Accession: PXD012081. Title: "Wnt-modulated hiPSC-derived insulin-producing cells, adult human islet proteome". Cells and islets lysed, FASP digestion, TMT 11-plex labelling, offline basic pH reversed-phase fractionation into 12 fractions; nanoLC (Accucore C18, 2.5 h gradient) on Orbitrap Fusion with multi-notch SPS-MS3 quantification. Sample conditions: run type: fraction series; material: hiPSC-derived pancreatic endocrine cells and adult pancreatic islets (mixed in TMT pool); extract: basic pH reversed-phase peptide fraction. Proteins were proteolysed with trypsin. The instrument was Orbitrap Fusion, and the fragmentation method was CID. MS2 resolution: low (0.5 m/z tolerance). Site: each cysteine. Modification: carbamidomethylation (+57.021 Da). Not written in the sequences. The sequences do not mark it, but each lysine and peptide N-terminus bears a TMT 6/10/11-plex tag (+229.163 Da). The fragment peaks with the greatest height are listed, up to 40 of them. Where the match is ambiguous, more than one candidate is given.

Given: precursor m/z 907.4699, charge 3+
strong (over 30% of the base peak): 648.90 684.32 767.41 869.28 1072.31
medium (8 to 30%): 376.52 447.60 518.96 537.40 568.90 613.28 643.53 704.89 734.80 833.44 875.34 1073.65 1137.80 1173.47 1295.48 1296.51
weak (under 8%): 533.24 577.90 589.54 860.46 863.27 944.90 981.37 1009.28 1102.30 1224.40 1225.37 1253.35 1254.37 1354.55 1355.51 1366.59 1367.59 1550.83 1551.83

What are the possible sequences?
QADVPAAVTAAAATT(+79.97)PAAEDAAAK, good, 85%; alternatively QADVPAAVTAAAAT(+79.97)TPAAEDAAAK, speculative, 5%

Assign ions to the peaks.
376.52 y(1) | 589.54 y(4) | 643.53 b(4) | 684.32 b(13)^2 | 734.80 b(14)^2 | 833.44 y(6) | 860.46 b(17)-H3PO4^2 | 981.37 b(8) | 1009.28 b(19)^2 | 1072.31 y(9) | 1102.30 b(21)^2 | 1137.80 b(22)^2 or y(22)-H2O^2 | 1253.35 y(10) | 1254.37 y(10) 13C | 1295.48 b(12) | 1296.51 b(12) 13C | 1354.55 y(11) | 1355.51 y(11) 13C | 1366.59 b(13) | 1367.59 b(13) 13C | 1550.83 b(15)-H3PO4 | 1551.83 b(15)-H3PO4 13C